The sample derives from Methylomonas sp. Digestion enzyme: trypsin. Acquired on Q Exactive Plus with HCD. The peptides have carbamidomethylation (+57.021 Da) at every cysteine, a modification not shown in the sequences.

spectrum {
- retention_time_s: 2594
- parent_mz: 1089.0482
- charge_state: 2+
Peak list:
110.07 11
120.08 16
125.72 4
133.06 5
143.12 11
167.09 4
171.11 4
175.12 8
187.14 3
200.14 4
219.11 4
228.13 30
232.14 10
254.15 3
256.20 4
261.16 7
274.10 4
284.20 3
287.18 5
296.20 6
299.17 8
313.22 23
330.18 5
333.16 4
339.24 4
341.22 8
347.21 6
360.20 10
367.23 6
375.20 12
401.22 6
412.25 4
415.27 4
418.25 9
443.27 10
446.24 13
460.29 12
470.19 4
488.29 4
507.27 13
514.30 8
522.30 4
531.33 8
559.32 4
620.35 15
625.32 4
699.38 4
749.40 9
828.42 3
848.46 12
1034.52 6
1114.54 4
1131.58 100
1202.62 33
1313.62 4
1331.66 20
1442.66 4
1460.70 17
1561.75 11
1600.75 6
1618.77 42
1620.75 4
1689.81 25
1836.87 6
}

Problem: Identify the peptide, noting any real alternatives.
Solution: LGGLFAGTEEAPGEVELFQGR
Confidence in the match: confident, 99%
Not ruled out: none in contention

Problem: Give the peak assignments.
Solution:
y1	175.12
y2	232.14
y3	360.20
y4	507.27
y5	620.35
y6	749.40
y7	848.46
y9	1034.52
y10	1131.58
y11	1202.62
y12	1331.66
y13	1460.70
y14	1561.75
y15	1618.77
y16	1689.81
y17	1836.87
b2	171.11
b3	228.13
b4	341.22
b5	488.29
b6	559.32
y15-H2O	1600.75
b8-H2O	699.38
b9-H2O	828.42
a2	143.12
a3	200.14
a4	313.22
a5	460.29
a6	531.33
FA internal	219.11
LF internal	261.16
FQG internal	333.16
GGLF internal	375.20
LFQG internal	446.24
PGEVEL internal	625.32
immonium F	120.08

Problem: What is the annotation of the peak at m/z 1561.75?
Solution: For m/z 1561.75, the assignment is y14: the last 14 residues (TEEAPGEVELFQGR), charge 1+.